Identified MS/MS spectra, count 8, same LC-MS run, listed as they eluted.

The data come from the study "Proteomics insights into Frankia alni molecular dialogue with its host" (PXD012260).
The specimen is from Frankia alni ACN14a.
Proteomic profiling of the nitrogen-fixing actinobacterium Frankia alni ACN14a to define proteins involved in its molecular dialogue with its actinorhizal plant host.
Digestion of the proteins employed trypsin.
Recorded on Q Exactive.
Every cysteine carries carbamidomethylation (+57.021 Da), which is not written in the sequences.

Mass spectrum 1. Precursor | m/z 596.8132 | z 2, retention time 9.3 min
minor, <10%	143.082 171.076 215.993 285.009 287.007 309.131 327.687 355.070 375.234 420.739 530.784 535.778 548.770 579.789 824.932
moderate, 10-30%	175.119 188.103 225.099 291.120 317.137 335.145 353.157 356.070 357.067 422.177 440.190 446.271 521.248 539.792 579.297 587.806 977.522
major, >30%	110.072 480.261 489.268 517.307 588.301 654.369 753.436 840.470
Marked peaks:
- 175.119: y1+
- 375.234: y3+
- 446.271: y4+
- 517.307: y5+
- 654.369: y6+
- 327.687: y6++
- 753.436: y7+
- 840.470: y8+
- 420.739: y8++
- 977.522: y9+
- 489.268: y9++
- 539.792: y10++
- 353.157: b3+
- 440.190: b4+
- 480.261: y9-H2O++
- 530.784: y10-H2O++
- 335.145: b3-H2O+
- 422.177: b4-H2O+
- 521.248: b5-H2O+
- 188.103: a2+
- 587.806: precursor-H2O++
- 588.301: precursor-NH3++
- 143.082: internal-AA
- 225.099: internal-HS
- 110.072: H immonium
Best match: NTHSVHAASLR
Conf.: 99%
Calculated monoisotopic mass: 1191.6109 Da
Error: +0.8 ppm
Bond coverage: 9 of 10
Protein match: Dihydroxy-acid dehydratase (ilvD, Q0RAS3)

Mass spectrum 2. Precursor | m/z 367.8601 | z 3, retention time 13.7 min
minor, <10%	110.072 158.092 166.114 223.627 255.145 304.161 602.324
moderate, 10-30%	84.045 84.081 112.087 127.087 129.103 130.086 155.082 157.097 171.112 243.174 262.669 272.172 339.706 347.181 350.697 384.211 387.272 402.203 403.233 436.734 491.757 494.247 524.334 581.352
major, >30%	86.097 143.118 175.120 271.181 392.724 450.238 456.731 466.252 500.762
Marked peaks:
- 175.120: y1+
- 272.172: y2+
- 271.181: y4++
- 392.724: y6++
- 450.238: y7++
- 500.762: y8++
- 158.092: y1-NH3+
- 255.145: y2-NH3+
- 524.334: y4-NH3+
- 262.669: y4-NH3++
- 384.211: y6-NH3++
- 491.757: y8-H2O++
- 84.045: Q-NH3 immonium
- 86.097: L/I immonium
- 112.087: R-NH3 immonium
Best match: TTDQDRLPR
Conf.: 99%
Calculated monoisotopic mass: 1100.5574 Da
Error: +0.9 ppm
Bond coverage: 6 of 8
Protein match: Uncharacterized protein (FRAAL0371, Q0RTQ1)

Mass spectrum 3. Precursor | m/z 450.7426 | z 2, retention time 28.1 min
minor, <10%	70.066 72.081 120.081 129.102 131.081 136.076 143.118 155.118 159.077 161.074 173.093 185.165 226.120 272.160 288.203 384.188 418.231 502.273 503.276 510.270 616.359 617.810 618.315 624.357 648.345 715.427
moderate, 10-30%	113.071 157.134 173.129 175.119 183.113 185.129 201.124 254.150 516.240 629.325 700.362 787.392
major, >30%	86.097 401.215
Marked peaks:
- 175.119: y1+
- 401.215: y3+
- 516.240: y4+
- 629.325: y5+
- 700.362: y6+
- 787.392: y7+
- 201.124: b2+
- 272.160: b3+
- 384.188: y3-NH3+
- 183.113: b2-H2O+
- 254.150: b3-H2O+
- 173.129: a2+
- 131.081: internal-SA-CO
- 157.134: internal-AL-CO
- 159.077: internal-SA
- 185.129: internal-AL
- 70.066: P immonium
- 86.097: L/I immonium
Best match: LSALDPER
Conf.: 99%
Calculated monoisotopic mass: 899.4712 Da
Error: -0.7 ppm
Bond coverage: 6 of 7
Protein match: Oxidoreductase (FRAAL3017, Q0RLE3)

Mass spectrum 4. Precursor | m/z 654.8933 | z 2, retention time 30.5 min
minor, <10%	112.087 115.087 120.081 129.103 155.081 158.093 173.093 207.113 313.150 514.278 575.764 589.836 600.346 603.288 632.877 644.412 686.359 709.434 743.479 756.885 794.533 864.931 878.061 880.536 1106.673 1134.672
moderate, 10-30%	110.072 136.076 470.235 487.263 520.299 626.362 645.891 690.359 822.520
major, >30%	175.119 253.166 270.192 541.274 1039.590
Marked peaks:
- 175.119: y1+
- 487.263: y5+
- 600.346: y6+
- 1039.590: y11+
- 520.299: y11++
- 270.192: b2+
- 709.434: b7+
- 822.520: b8+
- 1134.672: b12+
- 158.093: y1-NH3+
- 470.235: y5-NH3+
- 589.836: y12-NH3++
- 253.166: b2-NH3+
- 1106.673: a12+
- 645.891: precursor-H2O++
- 155.081: internal-PG
- 173.093: internal-AT
- 313.150: internal-PSGA
- 112.087: R-NH3 immonium
Best match: LRPGATLLPSGAR
Conf.: 90%
Calculated monoisotopic mass: 1307.7674 Da
Error: +3.6 ppm
Bond coverage: 4 of 12
Protein match: ATPase (FRAAL2341, Q0RN99)

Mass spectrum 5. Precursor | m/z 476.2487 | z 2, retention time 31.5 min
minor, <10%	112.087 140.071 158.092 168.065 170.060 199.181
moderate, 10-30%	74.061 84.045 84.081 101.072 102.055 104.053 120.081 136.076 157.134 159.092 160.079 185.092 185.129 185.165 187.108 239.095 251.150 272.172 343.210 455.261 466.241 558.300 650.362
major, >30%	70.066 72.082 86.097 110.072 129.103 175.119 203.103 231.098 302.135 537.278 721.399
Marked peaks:
- 175.119: y1+
- 466.241: y4+
- 537.278: y5+
- 650.362: y6+
- 721.399: y7+
- 231.098: b2+
- 302.135: b3+
- 158.092: y1-NH3+
- 74.061: a1+
- 203.103: a2+
- 157.134: internal-AL-CO
- 185.129: internal-AL
- 84.045: E-H2O immonium
- 86.097: L/I immonium
- 102.055: E immonium
- 112.087: R-NH3 immonium
- 120.081: F immonium
Best match: TEALAFSGR
Conf.: 99%
Calculated monoisotopic mass: 950.4821 Da
Error: +0.7 ppm
Bond coverage: 5 of 8
Protein match: PD-(D/E)XK endonuclease-like domain-containing protein (FRAAL6067, Q0RCY3)

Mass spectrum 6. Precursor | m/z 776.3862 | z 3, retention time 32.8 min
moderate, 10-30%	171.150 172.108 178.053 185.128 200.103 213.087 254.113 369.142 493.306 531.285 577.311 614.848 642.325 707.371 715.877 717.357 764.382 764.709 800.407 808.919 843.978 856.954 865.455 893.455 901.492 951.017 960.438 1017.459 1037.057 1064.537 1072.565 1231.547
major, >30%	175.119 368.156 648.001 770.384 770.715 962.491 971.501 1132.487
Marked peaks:
- 175.119: y1+
- 493.306: y8++
- 614.848: y10++
- 715.877: y12++
- 808.919: y13++
- 865.455: y14++
- 971.501: y16++
- 1064.537: y18++
- 200.103: b2+
- 707.371: y12-NH3++
- 800.407: y13-NH3++
- 856.954: y14-NH3++
- 962.491: y16-H2O++
- 254.113: b3-NH3+
- 368.156: b4-H2O+
- 369.142: b4-NH3+
- 172.108: a2+
- 770.384: precursor-H2O+++
- 770.715: precursor-NH3+++
- 213.087: internal-DP
Best match: QAADPDLWSDQDRAQVVTRR
Conf.: 90%
Calculated monoisotopic mass: 2326.1414 Da
Error: -2.0 ppm
Bond coverage: 8 of 19
Protein match: Peptide chain release factor 2 (prfB, Q0RR11)

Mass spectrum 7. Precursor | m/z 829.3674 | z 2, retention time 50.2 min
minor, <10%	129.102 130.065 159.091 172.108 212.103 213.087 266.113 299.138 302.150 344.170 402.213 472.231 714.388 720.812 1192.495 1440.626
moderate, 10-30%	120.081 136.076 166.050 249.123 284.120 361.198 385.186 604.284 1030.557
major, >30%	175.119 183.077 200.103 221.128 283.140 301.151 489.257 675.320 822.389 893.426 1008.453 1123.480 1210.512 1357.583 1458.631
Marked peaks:
- 175.119: y1+
- 361.198: y2+
- 489.257: y3+
- 604.284: y4+
- 675.320: y5+
- 822.389: y6+
- 893.426: y7+
- 1008.453: y8+
- 1123.480: y9+
- 1210.512: y10+
- 1357.583: y11+
- 1458.631: y12+
- 200.103: b2+
- 301.151: b3+
- 344.170: y2-NH3+
- 472.231: y3-NH3+
- 1192.495: y10-H2O+
- 1440.626: y12-H2O+
- 720.812: y12-H2O++
- 183.077: b2-NH3+
- 283.140: b3-H2O+
- 284.120: b3-NH3+
- 172.108: a2+
- 221.128: internal-TF-CO
- 249.123: internal-TF
- 120.081: F immonium
- 159.091: W immonium
Best match: AQTFSDDAFADQWR
Conf.: 99%
Calculated monoisotopic mass: 1656.7168 Da
Error: +2.0 ppm
Bond coverage: 12 of 13
Protein match: Glycosyl transferase (FRAAL1236, Q0RRC3)

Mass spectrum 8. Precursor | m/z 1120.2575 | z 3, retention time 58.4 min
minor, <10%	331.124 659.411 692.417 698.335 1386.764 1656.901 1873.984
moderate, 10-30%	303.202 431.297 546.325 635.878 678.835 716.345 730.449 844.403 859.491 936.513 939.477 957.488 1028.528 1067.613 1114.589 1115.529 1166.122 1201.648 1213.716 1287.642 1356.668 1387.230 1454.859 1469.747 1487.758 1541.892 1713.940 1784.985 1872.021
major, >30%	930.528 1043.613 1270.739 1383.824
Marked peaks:
- 303.202: y3+
- 431.297: y4+
- 546.325: y5+
- 659.411: y6+
- 730.449: y7+
- 859.491: y8+
- 930.528: y9+
- 1043.613: y10+
- 1213.716: y12+
- 1270.739: y13+
- 635.878: y13++
- 1383.824: y14+
- 692.417: y14++
- 1454.859: y15+
- 1541.892: y16+
- 1656.901: y17+
- 1713.940: y18+
- 1784.985: y19+
- 1872.021: y20+
- 936.513: y20++
- 1166.122: y25++
- 1201.648: y26++
- 716.345: b6+
- 844.403: b7+
- 957.488: b8+
- 1028.528: b9+
- 1287.642: b12+
- 1487.758: b14+
- 698.335: b6-H2O+
- 939.477: b8-H2O+
- 1356.668: b13-H2O+
- 678.835: b13-H2O++
- 1469.747: b14-H2O+
- 1114.589: precursor-NH3+++
- 331.124: internal-SAGD
Best match: EVETKEQIASTASISAGDSAIGGLIAEALDKVGK
Conf.: 99%
Calculated monoisotopic mass: 3357.7515 Da
Error: -0.2 ppm
Bond coverage: 22 of 33